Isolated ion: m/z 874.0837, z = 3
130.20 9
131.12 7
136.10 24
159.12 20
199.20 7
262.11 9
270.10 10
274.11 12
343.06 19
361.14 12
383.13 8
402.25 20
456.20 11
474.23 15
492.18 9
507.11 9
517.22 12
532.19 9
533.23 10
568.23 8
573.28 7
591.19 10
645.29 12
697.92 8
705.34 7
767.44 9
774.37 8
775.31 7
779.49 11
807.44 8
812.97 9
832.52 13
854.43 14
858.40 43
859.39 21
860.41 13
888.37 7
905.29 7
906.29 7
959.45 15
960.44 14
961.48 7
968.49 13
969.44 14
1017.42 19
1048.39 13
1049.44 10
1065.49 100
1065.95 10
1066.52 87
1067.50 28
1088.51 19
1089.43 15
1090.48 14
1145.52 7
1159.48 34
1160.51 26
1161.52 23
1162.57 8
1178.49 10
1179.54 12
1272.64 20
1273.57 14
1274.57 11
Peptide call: NM[Oxidation]TEVLSNWSTYIPNSSYLTQR
Confidence in the match: 0.99
Molecular formula: C114H174N30O39S
Precursor error: +0.7 ppm
Bond coverage: 11 of 21
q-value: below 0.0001
Protein: AhpC/TSA antioxidant enzyme (Tery_4161, Q10X57)
Taxon: Trichodesmium erythraeum
Neutral mass: 2619.229 Da
Residues whose order the peaks leave open: N1-M2, T3-E4, S7-N8, W9-I13, S17-Y18, L19-T20, Q21-R22
Marked peaks:
517.22 y4
767.44 y6
854.43 y7
968.49 y8
1065.49 y9
533.23 y9^2
858.40 y14^2
959.45 y16^2
262.11 b2
492.18 b4
591.19 b5
905.29 b8
1159.48 b20^2
474.23 b4-H2O
573.28 b5-H2O
774.37 b7-NH3
888.37 b8-NH3
1178.49 b10 or y10
136.10 imm(Y)
159.12 imm(W)

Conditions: The sample comes from Trichodesmium erythraeum IMS101. Sample details: strain: IMS101. Proteins were subjected to digestion with trypsin. Instrument: Orbitrap Fusion. Expect fragment mass errors of up to 0.5 m/z.